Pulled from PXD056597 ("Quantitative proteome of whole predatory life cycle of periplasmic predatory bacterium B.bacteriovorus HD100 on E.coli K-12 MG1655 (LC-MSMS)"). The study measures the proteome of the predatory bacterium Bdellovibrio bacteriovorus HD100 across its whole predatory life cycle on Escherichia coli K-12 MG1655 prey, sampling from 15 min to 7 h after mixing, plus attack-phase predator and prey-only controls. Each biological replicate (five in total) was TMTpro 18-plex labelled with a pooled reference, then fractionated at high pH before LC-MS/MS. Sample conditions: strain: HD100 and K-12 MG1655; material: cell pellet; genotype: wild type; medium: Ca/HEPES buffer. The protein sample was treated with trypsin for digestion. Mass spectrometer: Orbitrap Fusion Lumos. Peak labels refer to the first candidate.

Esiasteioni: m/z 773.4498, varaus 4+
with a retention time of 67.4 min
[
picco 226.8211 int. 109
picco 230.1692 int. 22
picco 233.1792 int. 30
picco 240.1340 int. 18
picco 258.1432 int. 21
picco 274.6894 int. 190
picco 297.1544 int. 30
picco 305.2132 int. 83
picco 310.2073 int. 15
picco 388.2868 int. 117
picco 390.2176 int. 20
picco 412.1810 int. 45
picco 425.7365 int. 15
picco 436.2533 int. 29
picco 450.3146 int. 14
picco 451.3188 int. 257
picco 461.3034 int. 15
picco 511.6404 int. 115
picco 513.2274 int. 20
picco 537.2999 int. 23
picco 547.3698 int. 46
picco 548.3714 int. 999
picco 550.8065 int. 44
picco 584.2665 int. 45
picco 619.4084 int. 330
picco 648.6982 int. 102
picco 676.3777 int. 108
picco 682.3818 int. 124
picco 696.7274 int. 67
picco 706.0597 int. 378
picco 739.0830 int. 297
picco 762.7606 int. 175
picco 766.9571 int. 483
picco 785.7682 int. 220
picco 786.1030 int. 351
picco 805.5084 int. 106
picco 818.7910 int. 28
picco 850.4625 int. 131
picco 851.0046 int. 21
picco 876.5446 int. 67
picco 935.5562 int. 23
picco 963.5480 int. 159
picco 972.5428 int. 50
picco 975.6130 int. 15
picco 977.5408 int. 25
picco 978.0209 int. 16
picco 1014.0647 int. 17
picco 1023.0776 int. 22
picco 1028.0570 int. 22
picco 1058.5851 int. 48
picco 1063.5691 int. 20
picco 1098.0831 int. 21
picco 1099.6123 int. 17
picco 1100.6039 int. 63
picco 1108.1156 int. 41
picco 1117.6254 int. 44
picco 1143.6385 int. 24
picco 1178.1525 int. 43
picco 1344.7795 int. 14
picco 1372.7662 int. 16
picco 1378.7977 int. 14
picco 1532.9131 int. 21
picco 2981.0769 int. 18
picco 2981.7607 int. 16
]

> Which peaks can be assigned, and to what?
451.32 -> y1, 548.37 -> y2, 274.69 -> y2 2+, 619.41 -> y3, 310.21 -> y3 2+, 805.51 -> y5, 876.54 -> y6, 975.61 -> y7, 436.25 -> b1, 537.30 -> b2, 850.46 -> b5, 963.55 -> b6, 1100.60 -> b7, 550.81 -> b7 2+, 1532.91 -> b8, 766.96 -> b8 2+, 511.64 -> b8 3+, 851.00 -> b10 2+, 972.54 -> b12 2+, 648.70 -> b12 3+, 682.38 -> b13 3+, 1058.59 -> b14 2+, 706.06 -> b14 3+, 1108.12 -> b15 2+, 739.08 -> b15 3+, 1143.64 -> b16 2+, 762.76 -> b16 3+, 1372.77 -> y11-H2O, 1014.06 -> b13-H2O 2+, 1099.61 -> b15-NH3 2+, 1178.15 -> b17-H2O 2+, 935.56 -> a6, 240.13 -> int. VAS-H2O, 258.14 -> int. VAS, 297.15 -> int. PAQ, 412.18 -> int. PAQD, 513.23 -> int. PAQDT, 584.27 -> int. PAQDTA, 305.21 -> whole tag

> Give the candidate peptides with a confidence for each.
[TMTpro]-MTLEALHK[TMTpro]PAQDTAVASVAPK[TMTpro], probability 99%

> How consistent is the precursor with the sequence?
The error is -0.9 ppm relative to the theoretical m/z of 773.4505.